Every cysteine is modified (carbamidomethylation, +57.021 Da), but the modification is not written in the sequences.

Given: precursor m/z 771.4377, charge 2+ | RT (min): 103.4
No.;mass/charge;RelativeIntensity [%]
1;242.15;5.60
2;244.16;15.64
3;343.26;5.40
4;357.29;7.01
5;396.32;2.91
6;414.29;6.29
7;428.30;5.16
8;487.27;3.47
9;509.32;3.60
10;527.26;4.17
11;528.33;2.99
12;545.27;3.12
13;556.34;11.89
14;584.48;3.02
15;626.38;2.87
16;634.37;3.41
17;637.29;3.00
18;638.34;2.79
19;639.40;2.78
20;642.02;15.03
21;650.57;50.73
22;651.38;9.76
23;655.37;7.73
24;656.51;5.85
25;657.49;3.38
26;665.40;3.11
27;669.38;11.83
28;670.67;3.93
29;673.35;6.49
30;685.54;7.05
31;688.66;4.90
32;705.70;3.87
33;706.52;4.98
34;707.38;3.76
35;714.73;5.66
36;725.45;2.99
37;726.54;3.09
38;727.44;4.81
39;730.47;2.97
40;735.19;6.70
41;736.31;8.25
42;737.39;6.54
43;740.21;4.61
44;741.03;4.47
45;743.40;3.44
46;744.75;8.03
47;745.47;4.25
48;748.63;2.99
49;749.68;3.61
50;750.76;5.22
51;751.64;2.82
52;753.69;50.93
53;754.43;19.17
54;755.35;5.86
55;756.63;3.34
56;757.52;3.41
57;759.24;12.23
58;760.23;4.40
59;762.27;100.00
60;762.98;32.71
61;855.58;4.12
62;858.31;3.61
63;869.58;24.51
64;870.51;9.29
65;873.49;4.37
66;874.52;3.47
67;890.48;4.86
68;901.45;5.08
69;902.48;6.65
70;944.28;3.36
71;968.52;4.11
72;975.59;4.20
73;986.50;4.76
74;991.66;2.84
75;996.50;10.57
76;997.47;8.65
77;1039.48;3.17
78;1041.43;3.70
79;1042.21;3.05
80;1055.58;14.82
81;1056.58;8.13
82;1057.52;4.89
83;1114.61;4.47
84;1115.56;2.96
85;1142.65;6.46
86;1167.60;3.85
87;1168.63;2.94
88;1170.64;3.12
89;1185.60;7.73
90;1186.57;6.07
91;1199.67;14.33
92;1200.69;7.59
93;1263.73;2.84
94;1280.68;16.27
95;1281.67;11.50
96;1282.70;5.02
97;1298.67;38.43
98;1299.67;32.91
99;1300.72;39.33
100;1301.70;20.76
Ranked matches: {"LQTGSWVTLQAIPK": "99%"}
Monoisotopic mass: 1540.8613 Da | Precursor mass error: -0.3 ppm | Explained intensity: 58% | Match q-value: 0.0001 | Neutral mass: 1540.861 Da | Order not shown by the fragments: L1-Q2, V7-T8, P13-K14
Peak labels: 242.15 [b2] | 244.16 [y2] | 343.26 [b3] | 357.29 [y3] | 428.30 [y4] | 487.27 [b5] | 556.34 [y5] | 642.02 [y12-H2O++] | 650.57 [y12++] | 655.37 [b6-H2O] | 669.38 [y6] | 673.35 [b6] | 754.43 [b7-H2O] | 762.27 [precursor-H2O++] | 869.58 [y8] | 870.51 [y8 13C] | 873.49 [b8] | 968.52 [b9-H2O] | 986.50 [b9] | 1055.58 [y9] | 1056.58 [y9 13C] | 1114.61 [b10] | 1115.56 [b10 13C] | 1142.65 [y10] | 1167.60 [b11-H2O] | 1185.60 [b11] | 1186.57 [b11 13C] | 1199.67 [y11] | 1200.69 [y11 13C] | 1280.68 [b12-H2O] | 1298.67 [b12] | 1299.67 [b12 13C] | 1300.72 [y12] | 1301.70 [y12 13C]

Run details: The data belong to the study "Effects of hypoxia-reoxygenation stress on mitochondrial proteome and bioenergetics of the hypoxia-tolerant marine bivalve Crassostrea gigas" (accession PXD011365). Sample species: Magallana gigas. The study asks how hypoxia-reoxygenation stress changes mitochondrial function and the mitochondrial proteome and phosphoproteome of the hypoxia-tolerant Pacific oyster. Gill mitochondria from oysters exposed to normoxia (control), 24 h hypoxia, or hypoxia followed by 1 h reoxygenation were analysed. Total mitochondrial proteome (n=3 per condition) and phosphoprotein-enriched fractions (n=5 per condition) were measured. The enzyme used for digestion was trypsin. The peptide ions were fragmented by CID. MS2 resolution: low (0.5 m/z tolerance).